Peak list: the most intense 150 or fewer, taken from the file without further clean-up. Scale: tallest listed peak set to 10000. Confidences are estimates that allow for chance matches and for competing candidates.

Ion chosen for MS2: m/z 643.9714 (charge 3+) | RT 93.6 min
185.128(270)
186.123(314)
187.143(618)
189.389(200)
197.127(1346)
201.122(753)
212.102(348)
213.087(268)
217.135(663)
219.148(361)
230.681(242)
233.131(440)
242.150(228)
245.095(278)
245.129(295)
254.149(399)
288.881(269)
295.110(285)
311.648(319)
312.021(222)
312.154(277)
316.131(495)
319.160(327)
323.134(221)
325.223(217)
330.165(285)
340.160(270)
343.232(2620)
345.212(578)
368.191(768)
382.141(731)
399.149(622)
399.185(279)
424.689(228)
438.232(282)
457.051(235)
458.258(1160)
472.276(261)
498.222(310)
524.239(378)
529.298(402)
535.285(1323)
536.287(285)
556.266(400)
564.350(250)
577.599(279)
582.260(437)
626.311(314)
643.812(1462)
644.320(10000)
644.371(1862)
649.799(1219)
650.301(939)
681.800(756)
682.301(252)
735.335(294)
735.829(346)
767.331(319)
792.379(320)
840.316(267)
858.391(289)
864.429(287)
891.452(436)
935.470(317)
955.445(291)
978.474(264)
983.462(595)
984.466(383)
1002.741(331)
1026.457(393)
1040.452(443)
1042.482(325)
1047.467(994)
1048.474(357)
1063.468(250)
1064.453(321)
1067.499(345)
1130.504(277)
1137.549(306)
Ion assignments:
m/z 535.285: y5
m/z 649.799: y12-64(2+)
m/z 1047.467: y9
m/z 650.301: y12-64(2+) M+1
m/z 681.800: y12(2+)
m/z 201.122: b2
m/z 524.239: y9(2+)
m/z 1048.474: y9 M+1
m/z 767.331: y14(2+)
m/z 735.335: y14-64(2+)
m/z 536.287: y5 M+1
m/z 438.232: y4
m/z 1130.504: y10-64
m/z 682.301: y12(2+) M+1
Peptide candidates: {"VTPVGNPAM(ox)PM(ox)HMPFGSK": "50%", "VTPVGNPAM(ox)PMHM(ox)PFGSK": "40%"}
Positional isomers that this scan does not fully resolve.
Species: Chlorobaculum tepidum; Measured neutral mass: 1928.892 Da

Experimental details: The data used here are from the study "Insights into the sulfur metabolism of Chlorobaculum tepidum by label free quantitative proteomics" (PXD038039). Organism of origin: Chlorobaculum tepidum TLS. Sample conditions: material: whole cell lysate; time: 20 hours post incubation. The peptides result from digestion with trypsin. MS2 fragmentation method: HCD.